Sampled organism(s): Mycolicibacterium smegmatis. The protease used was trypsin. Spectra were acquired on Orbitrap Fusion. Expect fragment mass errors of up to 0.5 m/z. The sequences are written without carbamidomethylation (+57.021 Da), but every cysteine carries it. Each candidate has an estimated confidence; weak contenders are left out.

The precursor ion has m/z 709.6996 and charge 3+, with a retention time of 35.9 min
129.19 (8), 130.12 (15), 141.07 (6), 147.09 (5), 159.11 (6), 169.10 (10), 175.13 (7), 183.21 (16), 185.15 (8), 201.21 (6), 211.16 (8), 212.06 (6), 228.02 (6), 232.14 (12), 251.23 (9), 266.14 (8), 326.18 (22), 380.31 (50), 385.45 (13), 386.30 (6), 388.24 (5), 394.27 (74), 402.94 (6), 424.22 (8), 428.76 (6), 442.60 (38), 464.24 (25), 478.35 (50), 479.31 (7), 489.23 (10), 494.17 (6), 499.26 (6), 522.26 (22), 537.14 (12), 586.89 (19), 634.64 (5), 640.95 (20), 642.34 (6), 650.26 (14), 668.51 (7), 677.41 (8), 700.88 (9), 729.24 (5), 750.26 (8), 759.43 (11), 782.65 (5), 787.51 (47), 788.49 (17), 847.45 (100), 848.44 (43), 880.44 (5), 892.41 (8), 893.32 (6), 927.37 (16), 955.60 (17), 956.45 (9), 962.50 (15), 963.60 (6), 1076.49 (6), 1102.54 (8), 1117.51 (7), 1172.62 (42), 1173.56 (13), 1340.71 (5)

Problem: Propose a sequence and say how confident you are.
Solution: HLRDQHPAPLDPNFTGVGR
Reliability: 99%

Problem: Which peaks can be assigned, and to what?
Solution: 847.45: y8+; 394.27: b6++; 478.35: b8++; 787.51: b6+; 848.44: y8+ isotope; 1172.62: y11+; 442.60: b7++; 522.26: b4+; 640.95: b11++; 586.89: y11++; 788.49: b6+ isotope; 955.60: b8+; 962.50: y9+; 650.26: b5+; 1173.56: y11+ isotope; 232.14: y2+; 759.43: a6+; 489.23: y5+; 251.23: b2+; 956.45: b8+ isotope; 424.22: y8++; 750.26: y7+; 175.13: y1+; 963.60: y9+ isotope; 388.24: y4+; 1340.71: y13+

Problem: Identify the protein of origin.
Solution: Protocatechuate 3,4-dioxygenase, beta subunit (pcaH, A0QVK0), residues 121 to 139.

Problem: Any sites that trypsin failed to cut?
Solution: 1, located after R3.

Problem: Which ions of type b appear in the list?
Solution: b2, b4, b5, b6, b7, b8 and b11.

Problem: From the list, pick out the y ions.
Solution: y1, y2, y4, y5, y7, y8, y9, y11 and y13.